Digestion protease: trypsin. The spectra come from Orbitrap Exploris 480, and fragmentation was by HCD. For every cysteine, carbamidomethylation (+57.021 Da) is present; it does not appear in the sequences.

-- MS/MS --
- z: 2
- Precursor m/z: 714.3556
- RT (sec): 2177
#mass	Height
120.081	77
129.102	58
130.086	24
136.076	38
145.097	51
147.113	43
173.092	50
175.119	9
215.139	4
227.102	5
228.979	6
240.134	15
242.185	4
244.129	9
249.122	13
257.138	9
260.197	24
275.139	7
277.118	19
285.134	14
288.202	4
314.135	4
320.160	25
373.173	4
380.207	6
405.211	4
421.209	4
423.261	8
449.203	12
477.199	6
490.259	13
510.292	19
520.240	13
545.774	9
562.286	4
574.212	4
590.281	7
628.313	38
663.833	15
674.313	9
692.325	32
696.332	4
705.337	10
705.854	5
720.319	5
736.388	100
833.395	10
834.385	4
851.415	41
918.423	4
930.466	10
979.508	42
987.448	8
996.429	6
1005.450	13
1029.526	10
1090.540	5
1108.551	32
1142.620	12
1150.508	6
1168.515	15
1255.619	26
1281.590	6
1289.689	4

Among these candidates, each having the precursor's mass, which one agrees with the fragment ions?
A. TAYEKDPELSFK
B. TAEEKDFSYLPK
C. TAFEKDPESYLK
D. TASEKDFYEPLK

C
Matching the b and y ions to the spectrum gives 6 for A, 6 for B, 20 for C and 8 for D.

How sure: 0.99
Marked peaks: 120.081 imm(F) | 129.102 y1-18 | 130.086 y1-17 | 136.076 imm(Y) | 145.097 a2 | 147.113 y1 | 173.092 b2 | 227.102 internal PE | 242.185 y2-18 | 244.129 internal KD | 249.122 internal FE-28 | 260.197 y2 | 277.118 internal FE | 314.135 internal PES | 320.160 b3 | 373.173 internal EKD | 405.211 internal FEK | 421.209 a4 | 423.261 y3 | 449.203 b4 | 477.199 internal PESY | 490.259 y8^2 | 510.292 y4 | 520.240 internal FEKD | 545.774 y9-18^2 | 590.281 internal PESYL | 628.313 y10^2 | 663.833 y11^2 | 674.313 b6-18 | 692.325 b6 | 736.388 y6 | 834.385 y7-17 | 851.415 y7 | 918.423 b8 | 979.508 y8 | 987.448 b9-18 | 1005.450 b9 | 1090.540 y9-18 | 1108.551 y9 | 1150.508 b10-18 | 1168.515 b10 | 1255.619 y10 | 1281.590 b11